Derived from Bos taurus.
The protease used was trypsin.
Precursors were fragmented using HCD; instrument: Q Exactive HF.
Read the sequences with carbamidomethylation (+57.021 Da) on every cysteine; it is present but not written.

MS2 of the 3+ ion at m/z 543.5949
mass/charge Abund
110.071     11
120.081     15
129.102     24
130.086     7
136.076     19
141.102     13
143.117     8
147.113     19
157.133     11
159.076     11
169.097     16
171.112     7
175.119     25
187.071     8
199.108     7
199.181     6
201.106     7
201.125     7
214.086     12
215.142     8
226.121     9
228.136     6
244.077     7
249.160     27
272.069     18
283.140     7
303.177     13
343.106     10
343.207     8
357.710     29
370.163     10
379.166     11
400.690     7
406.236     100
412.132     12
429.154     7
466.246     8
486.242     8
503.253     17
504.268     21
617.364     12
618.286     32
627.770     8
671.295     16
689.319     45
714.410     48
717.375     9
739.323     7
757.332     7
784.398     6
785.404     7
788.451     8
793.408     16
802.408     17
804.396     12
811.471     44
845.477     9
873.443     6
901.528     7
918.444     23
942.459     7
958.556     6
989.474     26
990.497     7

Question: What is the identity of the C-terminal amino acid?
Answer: R, arginine.

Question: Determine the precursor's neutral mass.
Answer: It comes to 1627.763 Da, via (m/z − 1.00728) × 3.

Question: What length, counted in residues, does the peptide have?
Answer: 15 residues.

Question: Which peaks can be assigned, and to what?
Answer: 175.119: y1, 244.077: a2, 272.069: b2, 303.177: y2, 343.106: b3, 503.253: y4, 618.286: y5, 689.319: y6, 784.398: y7-H2O, 802.408: y7, 873.443: y8

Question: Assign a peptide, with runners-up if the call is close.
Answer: (-17.03)-QCATLQAAIADAEQR, 99%

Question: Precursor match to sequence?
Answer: Calculation gives m/z 543.5947, hence an error of +0.3 ppm.